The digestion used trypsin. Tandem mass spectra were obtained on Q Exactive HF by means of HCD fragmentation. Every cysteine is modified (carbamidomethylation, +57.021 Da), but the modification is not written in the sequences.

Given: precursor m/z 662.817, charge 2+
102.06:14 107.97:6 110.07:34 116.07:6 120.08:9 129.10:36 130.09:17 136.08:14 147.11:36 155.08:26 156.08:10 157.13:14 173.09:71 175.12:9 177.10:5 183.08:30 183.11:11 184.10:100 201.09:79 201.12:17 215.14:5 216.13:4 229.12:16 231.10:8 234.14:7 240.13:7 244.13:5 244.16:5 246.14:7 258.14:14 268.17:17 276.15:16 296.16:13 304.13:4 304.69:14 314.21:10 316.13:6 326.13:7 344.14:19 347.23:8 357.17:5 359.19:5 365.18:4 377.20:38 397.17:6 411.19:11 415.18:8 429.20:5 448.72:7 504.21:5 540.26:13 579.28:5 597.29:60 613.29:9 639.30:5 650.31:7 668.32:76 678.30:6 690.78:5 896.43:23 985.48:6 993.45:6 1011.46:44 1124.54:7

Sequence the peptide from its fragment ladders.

From precursor m/z 662.817 and charge 2+, the neutral mass comes to 1323.619 Da.

y ions: C-terminus first, starting mass water plus a proton (19.018):
y1 147.11: +128.09 = K
y2 276.15: +129.04 = E
y3 377.20: +101.05 = T
y4 540.26: +163.06 = Y
y5 597.29: +57.03 = G
y6 668.32: +71.03 = A
y? 896.43: +228.11 = tentatively D + L/I, or E + V, or M + P, order unknown
y? 1011.46: +115.03 = D
y? 1124.54: +113.08 = L/I
Delta mass, final y ion to intact peptide (MH+): 200.09 = tentatively A + E, order unknown

b series, N-terminal end first, starting from the mass of a proton (1.007):
b2 201.09: +200.08 = tentatively A + E, order unknown
b4 429.20: +228.11 = tentatively D + L/I, or E + V, or M + P, order unknown

Result: [200.08]LD[228.11]AGYTEK, incomplete where a mass is shown. Any L could be I.

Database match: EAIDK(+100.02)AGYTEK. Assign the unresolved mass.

The gap of 200.08 is EA, calculated 200.080.
The gap of 228.11 is K(+100.02), calculated 228.111.
Calculated mass 1323.619 Da; observed 1323.619 Da.

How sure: very strong
Ion assignments:
mz,ion
102.06,a1
129.10,y1-H2O
130.09,y1-NH3
136.08,immonium Y
147.11,y1
173.09,a2
183.08,b2-H2O
201.09,b2
201.12,int. ID-CO
229.12,int. ID
231.10,int. TE
258.14,y2-H2O
276.15,y2
296.16,b3-H2O
344.14,int. DK(+100.02)
359.19,y3-H2O
377.20,y3
411.19,b4-H2O
415.18,int. DK(+100.02)A
429.20,b4
448.72,y7²⁺
540.26,y4
579.28,y5-H2O
597.29,y5
639.30,b5-H2O
650.31,y6-H2O
668.32,y6
896.43,y7
993.45,y8-H2O
1011.46,y8
1124.54,y9